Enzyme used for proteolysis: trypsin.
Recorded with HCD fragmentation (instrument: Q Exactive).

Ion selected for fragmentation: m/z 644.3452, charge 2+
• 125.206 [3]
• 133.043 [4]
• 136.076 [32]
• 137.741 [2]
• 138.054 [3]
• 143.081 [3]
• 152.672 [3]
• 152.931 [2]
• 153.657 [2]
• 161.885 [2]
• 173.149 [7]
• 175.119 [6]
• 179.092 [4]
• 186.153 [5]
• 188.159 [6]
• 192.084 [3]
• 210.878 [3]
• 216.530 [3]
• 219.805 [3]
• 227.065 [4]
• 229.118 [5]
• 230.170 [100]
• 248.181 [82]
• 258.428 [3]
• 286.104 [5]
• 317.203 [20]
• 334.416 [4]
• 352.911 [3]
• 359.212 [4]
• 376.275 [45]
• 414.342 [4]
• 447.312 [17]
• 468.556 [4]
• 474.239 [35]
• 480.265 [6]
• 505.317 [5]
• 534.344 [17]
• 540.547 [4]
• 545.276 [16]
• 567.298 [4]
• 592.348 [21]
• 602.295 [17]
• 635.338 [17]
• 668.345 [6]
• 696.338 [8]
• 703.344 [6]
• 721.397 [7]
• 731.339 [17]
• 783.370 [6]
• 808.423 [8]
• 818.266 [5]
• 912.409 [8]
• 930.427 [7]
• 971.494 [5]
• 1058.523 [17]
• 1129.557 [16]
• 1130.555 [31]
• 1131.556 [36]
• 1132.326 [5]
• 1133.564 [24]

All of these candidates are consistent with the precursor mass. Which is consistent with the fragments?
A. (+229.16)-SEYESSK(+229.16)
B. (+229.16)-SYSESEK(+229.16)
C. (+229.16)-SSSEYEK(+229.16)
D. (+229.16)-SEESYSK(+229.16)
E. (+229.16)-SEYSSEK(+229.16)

B: (+229.16)-SYSESEK(+229.16).

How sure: secure
Fragment ions:
136.076	Y immonium
230.170	intact tag
317.203	b1
376.275	y1
480.265	b2
505.317	y2
567.298	b3
592.348	y3
635.338	precursor-H2O++
668.345	a4
696.338	b4
721.397	y4
783.370	b5
808.423	y5
912.409	b6
971.494	y6